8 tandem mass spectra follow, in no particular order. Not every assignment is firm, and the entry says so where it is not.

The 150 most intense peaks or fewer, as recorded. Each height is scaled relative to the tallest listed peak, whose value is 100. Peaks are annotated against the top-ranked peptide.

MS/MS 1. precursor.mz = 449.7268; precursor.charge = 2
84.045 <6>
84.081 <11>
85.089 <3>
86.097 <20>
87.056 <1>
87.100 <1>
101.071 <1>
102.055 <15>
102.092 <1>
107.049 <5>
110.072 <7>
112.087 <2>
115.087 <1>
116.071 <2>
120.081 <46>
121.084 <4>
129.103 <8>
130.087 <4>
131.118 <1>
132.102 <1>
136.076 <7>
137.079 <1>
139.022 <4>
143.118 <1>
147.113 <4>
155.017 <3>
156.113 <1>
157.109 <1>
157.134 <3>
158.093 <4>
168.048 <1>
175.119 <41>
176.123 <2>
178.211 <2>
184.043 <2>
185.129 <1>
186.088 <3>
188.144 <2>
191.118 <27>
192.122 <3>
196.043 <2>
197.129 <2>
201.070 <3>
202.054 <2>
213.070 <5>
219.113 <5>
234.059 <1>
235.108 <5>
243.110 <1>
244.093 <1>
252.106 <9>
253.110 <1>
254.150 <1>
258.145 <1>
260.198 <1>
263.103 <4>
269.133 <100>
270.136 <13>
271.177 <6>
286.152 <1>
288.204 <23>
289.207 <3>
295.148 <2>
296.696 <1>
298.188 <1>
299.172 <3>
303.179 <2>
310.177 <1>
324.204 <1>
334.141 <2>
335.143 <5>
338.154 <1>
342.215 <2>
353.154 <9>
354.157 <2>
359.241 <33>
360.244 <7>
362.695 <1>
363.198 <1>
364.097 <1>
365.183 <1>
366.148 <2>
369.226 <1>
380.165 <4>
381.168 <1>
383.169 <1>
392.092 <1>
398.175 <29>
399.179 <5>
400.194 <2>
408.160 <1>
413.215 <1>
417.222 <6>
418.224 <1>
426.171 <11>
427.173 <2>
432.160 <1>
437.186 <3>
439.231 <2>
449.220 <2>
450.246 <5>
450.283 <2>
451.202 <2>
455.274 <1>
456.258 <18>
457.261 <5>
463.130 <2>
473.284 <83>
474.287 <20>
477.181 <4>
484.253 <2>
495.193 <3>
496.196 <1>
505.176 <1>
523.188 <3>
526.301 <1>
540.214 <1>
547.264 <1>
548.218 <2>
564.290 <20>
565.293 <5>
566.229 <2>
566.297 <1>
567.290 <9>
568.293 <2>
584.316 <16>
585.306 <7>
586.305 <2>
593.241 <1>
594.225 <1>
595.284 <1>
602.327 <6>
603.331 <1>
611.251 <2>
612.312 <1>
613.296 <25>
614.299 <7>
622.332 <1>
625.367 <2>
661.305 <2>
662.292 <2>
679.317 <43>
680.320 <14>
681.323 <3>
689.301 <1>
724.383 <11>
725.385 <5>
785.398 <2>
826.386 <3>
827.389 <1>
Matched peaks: imm. K-NH3 at 84.081 | imm. L/I at 86.097 | imm. L/I 13C at 87.100 | imm. R-NH3 at 112.087 | imm. F at 120.081 | imm. F 13C at 121.084 | y1-H2O at 157.109 | y1-NH3 at 158.093 | y1 at 175.119 | y1 13C at 176.123 | y2-NH3 at 271.177 | y2 at 288.204 | y2 13C at 289.207 | y3-NH3 at 342.215 | y3 at 359.241 | y3 13C at 360.244
Possible sequences:
- KS[Phospho]PFAIR - 99%
Precursor mass error: -9.2 ppm

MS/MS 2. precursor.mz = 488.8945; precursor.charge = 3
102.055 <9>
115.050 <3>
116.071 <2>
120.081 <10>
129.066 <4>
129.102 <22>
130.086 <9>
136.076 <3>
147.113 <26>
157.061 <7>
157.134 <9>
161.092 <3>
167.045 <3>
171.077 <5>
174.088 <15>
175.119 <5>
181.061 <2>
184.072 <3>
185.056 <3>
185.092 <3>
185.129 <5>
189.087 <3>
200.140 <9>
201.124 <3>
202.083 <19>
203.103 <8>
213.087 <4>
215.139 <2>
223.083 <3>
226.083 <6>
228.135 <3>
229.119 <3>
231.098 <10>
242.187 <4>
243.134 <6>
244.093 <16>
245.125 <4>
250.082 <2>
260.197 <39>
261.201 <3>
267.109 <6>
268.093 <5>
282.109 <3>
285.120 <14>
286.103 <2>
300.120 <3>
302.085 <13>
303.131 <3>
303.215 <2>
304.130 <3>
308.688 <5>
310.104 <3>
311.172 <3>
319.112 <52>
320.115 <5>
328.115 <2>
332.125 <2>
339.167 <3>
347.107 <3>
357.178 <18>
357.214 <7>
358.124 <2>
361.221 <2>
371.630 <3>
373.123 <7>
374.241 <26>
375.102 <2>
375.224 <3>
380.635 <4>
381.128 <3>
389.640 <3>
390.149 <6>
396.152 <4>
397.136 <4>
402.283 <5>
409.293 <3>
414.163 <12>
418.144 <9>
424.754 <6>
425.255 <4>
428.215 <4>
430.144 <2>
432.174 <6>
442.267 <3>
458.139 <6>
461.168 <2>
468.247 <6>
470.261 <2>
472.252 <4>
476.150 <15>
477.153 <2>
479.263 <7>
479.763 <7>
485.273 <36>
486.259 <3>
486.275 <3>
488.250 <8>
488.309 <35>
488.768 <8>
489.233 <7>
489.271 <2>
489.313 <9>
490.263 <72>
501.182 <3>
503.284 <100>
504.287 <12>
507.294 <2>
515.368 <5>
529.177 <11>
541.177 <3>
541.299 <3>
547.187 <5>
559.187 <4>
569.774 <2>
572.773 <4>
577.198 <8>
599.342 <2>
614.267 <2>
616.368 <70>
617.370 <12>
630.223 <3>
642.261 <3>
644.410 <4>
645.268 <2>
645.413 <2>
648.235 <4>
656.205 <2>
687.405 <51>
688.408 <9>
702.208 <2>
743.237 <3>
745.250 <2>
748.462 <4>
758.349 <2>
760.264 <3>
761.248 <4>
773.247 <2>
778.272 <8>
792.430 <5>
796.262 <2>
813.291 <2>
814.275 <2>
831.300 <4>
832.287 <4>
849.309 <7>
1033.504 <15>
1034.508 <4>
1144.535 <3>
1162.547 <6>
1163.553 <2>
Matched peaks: nothing assigned
Possible sequences: not identified

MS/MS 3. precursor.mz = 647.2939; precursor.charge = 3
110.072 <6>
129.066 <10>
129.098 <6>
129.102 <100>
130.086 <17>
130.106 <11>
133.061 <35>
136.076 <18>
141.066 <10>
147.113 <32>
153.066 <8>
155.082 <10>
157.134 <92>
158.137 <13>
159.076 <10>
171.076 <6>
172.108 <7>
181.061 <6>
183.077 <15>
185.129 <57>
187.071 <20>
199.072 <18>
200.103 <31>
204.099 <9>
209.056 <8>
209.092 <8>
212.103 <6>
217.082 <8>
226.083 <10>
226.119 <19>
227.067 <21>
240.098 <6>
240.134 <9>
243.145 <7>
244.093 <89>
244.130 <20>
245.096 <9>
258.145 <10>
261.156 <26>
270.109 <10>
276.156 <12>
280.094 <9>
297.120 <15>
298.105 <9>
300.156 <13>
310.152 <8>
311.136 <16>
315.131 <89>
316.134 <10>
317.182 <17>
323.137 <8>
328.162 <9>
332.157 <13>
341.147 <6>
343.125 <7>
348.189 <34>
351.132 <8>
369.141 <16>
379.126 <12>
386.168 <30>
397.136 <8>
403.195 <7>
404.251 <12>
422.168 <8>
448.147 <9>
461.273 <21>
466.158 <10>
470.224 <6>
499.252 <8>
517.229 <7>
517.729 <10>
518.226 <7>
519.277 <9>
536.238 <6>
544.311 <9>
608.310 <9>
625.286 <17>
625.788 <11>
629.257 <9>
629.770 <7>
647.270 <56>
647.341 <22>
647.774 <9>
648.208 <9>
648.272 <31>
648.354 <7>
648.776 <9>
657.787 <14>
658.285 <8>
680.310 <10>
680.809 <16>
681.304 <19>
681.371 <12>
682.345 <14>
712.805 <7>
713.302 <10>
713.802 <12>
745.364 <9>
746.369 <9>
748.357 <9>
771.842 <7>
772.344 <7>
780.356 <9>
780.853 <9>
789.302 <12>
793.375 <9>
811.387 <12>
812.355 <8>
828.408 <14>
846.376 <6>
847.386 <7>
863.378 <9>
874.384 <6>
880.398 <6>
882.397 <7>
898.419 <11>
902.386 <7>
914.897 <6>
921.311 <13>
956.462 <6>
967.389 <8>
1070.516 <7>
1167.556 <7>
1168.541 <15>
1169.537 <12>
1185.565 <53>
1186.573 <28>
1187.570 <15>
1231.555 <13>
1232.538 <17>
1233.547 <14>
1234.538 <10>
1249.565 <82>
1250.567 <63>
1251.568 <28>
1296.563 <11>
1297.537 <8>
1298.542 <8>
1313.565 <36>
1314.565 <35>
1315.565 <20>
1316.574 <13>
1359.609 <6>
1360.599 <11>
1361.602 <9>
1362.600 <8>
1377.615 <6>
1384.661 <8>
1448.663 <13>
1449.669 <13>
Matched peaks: nothing assigned
Possible sequences: no reliable match

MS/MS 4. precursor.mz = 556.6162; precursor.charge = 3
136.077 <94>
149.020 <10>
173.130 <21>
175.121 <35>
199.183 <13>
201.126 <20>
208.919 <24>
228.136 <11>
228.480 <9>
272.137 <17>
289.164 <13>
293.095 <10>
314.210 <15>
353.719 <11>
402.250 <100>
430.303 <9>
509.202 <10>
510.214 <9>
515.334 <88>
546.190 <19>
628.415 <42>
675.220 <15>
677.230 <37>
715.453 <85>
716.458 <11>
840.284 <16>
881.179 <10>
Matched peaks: nothing assigned
Possible sequences: unassigned

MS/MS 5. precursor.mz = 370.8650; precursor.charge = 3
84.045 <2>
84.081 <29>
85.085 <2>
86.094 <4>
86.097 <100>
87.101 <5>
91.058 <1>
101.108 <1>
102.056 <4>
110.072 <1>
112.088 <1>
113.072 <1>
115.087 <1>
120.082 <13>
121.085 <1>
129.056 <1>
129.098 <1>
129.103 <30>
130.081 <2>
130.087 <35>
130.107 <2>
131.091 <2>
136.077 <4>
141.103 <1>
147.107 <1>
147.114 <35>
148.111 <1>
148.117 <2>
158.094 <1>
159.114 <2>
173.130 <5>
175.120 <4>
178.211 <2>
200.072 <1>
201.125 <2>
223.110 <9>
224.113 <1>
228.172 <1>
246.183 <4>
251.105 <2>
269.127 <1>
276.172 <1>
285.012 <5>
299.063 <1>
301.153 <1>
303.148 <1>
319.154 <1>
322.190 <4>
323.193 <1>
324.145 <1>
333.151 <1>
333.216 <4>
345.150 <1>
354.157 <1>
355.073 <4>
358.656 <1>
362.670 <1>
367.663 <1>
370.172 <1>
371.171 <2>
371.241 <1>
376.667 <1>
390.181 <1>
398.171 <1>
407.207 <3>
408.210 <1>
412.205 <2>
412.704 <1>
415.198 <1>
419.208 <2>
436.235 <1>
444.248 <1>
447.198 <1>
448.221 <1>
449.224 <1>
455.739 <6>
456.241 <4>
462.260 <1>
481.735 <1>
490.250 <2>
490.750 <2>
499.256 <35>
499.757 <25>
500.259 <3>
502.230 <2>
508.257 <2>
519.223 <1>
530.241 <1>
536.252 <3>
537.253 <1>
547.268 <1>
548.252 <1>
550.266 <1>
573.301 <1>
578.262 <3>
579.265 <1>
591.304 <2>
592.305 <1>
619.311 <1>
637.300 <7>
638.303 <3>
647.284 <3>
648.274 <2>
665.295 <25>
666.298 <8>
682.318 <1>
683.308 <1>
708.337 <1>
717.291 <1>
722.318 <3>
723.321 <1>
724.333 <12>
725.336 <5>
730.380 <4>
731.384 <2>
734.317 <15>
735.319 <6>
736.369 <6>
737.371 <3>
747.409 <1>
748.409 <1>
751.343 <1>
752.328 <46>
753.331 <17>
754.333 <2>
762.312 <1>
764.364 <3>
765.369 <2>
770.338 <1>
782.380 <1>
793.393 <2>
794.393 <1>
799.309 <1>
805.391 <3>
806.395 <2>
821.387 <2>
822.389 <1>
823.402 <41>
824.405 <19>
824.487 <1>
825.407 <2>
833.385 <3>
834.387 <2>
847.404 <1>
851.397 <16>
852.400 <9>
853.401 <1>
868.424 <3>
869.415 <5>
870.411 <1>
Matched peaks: imm. K-NH3 at 84.081 | imm. K-NH3 13C at 85.085 | imm. L/I at 86.097 | imm. L/I 13C at 87.101 | imm. K at 101.108 | y1-H2O at 129.103 | y1-NH3 at 130.087 | y1-H2O 13C at 130.107 | y1-NH3 13C at 131.091 | y1 at 147.114 | y1 13C at 148.117 | y2-H2O at 228.172 | y2 at 246.183 | b5++ at 319.154 | b6-H2O++ at 367.663 | b6++ at 376.667 | y8-H2O++ at 490.250 | y8-H2O++ 13C at 490.750 | y8++ at 499.256 | y8++ 13C at 499.757 | y8++ 13C2 at 500.259 | b5 at 637.300 | b5 13C at 638.303 | a6 at 724.333 | a6 13C at 725.336 | b6-H2O at 734.317 | b6-H2O 13C at 735.319 | b6 at 752.328 | b6 13C at 753.331 | b6 13C2 at 754.333 | b7-H2O at 847.404
Possible sequences:
- LIDKS[Phospho]N[Deamidated]IVK - 95%
Precursor mass error: -0.2 ppm

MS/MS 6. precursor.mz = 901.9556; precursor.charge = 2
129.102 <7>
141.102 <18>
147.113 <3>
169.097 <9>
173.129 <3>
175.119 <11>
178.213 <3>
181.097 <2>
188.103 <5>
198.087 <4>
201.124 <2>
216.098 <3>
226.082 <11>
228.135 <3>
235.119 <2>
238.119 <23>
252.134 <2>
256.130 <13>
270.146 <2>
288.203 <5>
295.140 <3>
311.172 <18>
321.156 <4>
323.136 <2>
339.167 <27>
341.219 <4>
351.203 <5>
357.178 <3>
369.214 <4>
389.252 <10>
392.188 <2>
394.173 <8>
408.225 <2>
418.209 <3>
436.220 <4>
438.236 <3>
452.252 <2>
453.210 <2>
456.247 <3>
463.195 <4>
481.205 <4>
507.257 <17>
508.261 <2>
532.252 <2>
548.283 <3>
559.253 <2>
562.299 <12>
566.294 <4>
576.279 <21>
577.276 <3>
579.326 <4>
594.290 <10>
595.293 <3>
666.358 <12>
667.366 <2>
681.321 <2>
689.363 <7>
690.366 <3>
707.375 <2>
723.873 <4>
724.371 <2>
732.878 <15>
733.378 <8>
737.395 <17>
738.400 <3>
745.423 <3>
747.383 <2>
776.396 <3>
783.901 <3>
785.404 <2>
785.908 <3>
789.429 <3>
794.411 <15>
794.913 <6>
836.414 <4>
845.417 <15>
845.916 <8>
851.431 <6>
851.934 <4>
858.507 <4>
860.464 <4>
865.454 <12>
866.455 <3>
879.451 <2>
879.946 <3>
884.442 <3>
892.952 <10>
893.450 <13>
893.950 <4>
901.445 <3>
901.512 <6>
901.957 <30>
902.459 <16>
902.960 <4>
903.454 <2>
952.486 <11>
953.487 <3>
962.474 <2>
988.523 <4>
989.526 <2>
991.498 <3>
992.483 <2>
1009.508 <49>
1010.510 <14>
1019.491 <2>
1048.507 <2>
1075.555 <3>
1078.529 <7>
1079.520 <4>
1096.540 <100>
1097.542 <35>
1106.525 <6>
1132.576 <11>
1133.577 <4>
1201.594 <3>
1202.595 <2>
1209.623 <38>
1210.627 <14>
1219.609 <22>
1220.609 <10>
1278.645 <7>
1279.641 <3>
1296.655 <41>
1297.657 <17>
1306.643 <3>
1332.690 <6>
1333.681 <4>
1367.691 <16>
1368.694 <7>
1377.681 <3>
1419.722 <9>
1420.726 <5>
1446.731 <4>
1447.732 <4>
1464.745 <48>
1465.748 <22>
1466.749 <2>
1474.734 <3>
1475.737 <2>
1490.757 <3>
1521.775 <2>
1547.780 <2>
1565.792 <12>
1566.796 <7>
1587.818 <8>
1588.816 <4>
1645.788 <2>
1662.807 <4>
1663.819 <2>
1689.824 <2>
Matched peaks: nothing assigned
Possible sequences: no reliable match

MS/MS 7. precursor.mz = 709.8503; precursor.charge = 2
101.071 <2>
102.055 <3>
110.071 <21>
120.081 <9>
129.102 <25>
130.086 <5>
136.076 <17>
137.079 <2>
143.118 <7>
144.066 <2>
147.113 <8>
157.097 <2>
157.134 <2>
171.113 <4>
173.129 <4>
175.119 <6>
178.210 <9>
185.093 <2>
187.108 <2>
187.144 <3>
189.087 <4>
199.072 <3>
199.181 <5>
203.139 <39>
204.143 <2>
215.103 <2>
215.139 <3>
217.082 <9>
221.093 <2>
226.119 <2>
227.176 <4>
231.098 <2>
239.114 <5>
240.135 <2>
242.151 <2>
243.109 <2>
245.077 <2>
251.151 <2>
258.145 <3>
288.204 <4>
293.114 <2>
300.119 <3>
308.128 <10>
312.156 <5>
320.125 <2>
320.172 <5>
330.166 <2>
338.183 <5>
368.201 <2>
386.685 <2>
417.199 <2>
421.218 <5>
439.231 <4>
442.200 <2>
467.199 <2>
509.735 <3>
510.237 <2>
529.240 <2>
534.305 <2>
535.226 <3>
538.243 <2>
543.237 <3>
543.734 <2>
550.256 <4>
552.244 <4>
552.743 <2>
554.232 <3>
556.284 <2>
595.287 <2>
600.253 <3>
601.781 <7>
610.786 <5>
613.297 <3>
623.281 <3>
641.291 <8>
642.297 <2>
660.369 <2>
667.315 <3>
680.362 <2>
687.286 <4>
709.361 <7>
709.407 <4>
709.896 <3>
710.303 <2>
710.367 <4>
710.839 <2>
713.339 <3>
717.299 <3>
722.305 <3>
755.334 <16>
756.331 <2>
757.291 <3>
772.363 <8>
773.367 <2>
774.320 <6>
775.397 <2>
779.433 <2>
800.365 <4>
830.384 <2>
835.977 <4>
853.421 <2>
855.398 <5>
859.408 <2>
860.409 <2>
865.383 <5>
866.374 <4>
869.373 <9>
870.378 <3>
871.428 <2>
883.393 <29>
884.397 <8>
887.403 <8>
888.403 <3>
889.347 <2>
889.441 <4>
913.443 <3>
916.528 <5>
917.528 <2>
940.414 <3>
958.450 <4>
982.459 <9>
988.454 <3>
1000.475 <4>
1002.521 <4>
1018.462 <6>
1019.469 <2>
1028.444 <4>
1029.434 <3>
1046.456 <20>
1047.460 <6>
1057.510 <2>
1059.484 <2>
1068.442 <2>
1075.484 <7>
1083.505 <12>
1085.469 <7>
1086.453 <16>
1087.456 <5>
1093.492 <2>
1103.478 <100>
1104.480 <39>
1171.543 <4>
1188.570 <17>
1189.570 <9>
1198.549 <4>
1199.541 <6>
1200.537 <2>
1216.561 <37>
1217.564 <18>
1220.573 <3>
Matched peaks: nothing assigned
Possible sequences: unknown

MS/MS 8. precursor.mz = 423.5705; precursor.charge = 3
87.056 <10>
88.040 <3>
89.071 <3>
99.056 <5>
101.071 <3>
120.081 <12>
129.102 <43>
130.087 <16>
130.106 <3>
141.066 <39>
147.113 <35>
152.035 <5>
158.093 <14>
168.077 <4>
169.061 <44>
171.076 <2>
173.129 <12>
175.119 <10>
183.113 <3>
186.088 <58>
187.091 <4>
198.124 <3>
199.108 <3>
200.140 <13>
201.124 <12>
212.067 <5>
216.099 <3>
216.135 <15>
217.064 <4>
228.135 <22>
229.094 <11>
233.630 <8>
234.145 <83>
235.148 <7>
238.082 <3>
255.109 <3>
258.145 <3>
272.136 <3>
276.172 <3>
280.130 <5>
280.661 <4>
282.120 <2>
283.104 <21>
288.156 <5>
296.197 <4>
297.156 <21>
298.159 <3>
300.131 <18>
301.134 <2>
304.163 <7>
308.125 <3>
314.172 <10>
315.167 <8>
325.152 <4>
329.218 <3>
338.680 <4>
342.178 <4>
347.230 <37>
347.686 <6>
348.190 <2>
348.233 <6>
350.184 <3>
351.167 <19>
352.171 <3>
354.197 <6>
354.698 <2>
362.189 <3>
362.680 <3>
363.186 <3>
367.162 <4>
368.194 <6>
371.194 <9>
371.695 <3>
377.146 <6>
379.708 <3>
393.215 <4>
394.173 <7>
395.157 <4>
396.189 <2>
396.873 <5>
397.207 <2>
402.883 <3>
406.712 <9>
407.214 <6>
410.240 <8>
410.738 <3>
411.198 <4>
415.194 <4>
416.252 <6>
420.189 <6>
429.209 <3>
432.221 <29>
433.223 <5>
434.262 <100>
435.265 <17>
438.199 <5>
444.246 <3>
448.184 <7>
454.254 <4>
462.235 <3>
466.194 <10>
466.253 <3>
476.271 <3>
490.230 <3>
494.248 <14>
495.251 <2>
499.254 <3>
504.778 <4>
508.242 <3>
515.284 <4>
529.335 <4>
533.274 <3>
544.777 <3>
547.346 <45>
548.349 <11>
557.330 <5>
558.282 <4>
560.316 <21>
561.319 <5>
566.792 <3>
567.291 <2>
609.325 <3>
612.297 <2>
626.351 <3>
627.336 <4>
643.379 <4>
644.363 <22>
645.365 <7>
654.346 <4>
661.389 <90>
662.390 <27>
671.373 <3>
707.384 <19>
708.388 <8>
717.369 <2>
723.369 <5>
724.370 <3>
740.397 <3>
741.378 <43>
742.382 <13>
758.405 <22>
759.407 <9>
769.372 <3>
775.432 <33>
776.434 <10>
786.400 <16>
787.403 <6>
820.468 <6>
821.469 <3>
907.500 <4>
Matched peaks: y1-H2O at 129.102 | y1-NH3 at 130.087 | y1-H2O 13C at 130.106 | y1 at 147.113 | b2-H3PO4 at 183.113 | y2-H2O at 216.135 | y2 at 234.145 | y2 13C at 235.148 | int(SLS) at 288.156 | b5++ at 297.156 | int(IAE) at 314.172 | y3-H2O at 329.218 | y3 at 347.230 | y3 13C at 348.233 | y4-H2O at 416.252 | y4 at 434.262 | y4 13C at 435.265 | y5-H2O at 529.335 | y5 at 547.346 | y5 13C at 548.349
Possible sequences:
- S[Phospho]IKIAEISLSK - 98%
Precursor mass error: +8.5 ppm

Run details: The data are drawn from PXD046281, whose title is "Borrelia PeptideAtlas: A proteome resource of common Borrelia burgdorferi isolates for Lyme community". Sample source (organism): Borreliella burgdorferi.